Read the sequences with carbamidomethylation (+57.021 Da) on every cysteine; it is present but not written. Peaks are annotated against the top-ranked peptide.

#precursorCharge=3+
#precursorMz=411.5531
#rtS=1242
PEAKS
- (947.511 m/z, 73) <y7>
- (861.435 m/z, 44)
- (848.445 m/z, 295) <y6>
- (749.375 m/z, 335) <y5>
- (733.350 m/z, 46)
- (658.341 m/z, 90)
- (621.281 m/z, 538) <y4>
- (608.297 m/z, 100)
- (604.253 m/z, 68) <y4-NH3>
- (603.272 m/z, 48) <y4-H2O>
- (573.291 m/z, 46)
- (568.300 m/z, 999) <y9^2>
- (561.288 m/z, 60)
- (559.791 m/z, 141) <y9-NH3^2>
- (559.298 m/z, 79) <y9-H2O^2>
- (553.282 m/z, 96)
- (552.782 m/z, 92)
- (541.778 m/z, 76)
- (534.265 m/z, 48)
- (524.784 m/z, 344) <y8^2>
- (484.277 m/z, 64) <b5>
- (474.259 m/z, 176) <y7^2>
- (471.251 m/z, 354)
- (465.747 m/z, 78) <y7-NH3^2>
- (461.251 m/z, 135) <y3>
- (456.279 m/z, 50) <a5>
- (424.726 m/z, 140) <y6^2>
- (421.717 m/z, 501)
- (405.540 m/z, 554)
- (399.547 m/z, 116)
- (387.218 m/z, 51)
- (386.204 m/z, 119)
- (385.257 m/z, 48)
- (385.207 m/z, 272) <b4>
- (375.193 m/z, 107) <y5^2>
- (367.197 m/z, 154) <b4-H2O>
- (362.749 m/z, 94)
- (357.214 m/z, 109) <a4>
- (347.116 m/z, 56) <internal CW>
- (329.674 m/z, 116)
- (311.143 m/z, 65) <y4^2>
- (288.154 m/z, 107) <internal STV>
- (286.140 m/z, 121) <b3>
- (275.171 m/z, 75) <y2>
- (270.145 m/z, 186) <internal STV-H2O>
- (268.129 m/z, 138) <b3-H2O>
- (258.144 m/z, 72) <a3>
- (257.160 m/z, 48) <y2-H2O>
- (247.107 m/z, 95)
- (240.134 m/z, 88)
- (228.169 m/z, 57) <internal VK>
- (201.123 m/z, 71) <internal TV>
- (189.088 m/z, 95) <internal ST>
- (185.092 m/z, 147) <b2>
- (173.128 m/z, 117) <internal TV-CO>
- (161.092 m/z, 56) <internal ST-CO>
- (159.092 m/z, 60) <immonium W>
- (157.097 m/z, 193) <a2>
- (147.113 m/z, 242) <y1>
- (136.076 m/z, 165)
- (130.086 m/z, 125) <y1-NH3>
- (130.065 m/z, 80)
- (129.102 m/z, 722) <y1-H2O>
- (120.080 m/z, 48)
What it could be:
1) PSTVVKCWQK - 0.99
Chemical formula: C55H89N15O15S
Theoretical neutral mass: 1231.6383 Da
Mass error: -0.7 ppm
Intensity explained: 69%

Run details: Sample conditions: run type: standard. Fragmentation: HCD. No biological sample was used; the peptides were synthesised.